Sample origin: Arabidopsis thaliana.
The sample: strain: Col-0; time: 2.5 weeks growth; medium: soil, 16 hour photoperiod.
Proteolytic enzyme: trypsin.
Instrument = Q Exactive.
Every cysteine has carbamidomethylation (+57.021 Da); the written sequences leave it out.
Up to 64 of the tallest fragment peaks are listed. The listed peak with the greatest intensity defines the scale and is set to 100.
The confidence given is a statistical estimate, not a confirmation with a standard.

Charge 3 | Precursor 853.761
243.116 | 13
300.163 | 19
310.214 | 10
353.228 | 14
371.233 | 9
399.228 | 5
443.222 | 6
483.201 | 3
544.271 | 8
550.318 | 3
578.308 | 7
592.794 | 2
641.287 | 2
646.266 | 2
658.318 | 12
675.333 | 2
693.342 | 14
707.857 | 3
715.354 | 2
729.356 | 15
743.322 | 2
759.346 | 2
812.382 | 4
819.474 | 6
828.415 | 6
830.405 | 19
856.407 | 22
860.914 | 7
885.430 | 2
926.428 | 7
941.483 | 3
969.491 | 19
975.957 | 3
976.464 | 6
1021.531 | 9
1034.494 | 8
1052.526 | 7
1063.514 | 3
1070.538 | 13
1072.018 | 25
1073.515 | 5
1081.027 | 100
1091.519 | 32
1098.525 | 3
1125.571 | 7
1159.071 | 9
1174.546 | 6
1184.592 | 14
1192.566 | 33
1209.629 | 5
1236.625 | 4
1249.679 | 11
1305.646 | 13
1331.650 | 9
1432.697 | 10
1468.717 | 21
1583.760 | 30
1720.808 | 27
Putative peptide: ELGVPIVMHDYLTGGFTANTSLSH 0.99
Modified residues: none | Monoisotopic mass: 2558.2475 Da | Share of listed intensity explained: 66% | From protein: Ribulose bisphosphate carboxylase large chain (rbcL, O03042) | Residues: 259-282 | Species: Arabidopsis thaliana | Specificity: one end was not made by the enzyme | Stretches of unproven order: E1-V4, P5-I6, G15-F16, S21-L22, S23-H24
Peak identities: y4+ 443.222 | y5+ 544.271 | y6+ 658.318 | y7+ 729.356 | y8+ 830.405 | y10+ 1034.494 | y11+ 1091.519 | y12+ 1192.566 | y13+ 1305.646 | y14+ 1468.717 | y15+ 1583.760 | y16+ 1720.808 | y16++ 860.914 | y17++ 926.428 | y18++ 975.957 | y20++ 1081.027 | b4+ 399.228 | b22++ 1159.071 | y6-NH3+ 641.287 | y8-H2O+ 812.382 | y11-H2O+ 1073.515 | y12-H2O+ 1174.546 | y20-H2O++ 1072.018 | b11-H2O+ 1236.625 | a4+ 371.233 | internal VPI 310.214 | internal VMHD 483.201 | internal PIVMHD 693.342